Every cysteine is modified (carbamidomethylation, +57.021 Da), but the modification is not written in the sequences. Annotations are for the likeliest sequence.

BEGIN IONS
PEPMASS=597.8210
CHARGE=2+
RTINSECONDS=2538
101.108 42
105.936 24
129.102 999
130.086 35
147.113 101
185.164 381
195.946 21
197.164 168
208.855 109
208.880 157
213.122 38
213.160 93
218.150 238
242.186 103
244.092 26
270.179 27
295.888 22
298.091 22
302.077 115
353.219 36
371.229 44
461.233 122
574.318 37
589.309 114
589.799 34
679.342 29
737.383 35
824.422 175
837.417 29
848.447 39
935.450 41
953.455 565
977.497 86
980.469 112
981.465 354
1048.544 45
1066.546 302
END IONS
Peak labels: 129.102 [y1-18], 953.455 [y8], 1066.546 [y9], 218.150 [y2], 824.422 [y7], 461.233 [y4], 589.309 [p-17^2], 242.186 [b2], 147.113 [y1], 977.497 [b8], 1048.544 [b9], 371.229 [b3], 101.108 [a1], 935.450 [y8-18], 848.447 [b7], 574.318 [y5], 353.219 [b3-18], 130.086 [y1-17], 737.383 [y6], 244.092 [int NE]
Suggested sequence: KIESYINEAK
Match probability: 99%
Modified residues: none
Monoisotopic mass: 1193.6292 Da
Explained intensity: 65%
Bonds covered: 9 of 9
Organism: Liquorilactobacillus hordei
Observed mass: 1193.627 Da

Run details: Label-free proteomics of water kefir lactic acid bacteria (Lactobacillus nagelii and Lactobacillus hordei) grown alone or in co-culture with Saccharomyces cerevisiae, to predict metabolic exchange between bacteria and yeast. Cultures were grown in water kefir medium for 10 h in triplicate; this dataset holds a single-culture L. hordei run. Conditions of this sample: organism: Liquorilactobacillus hordei; strain: TMW 1.1822; material: whole culture cells; treatment: none (single culture); time: 10 hour; medium: water kefir medium. The protease here was trypsin. Acquisition details: instrument Q Exactive HF, fragmentation HCD.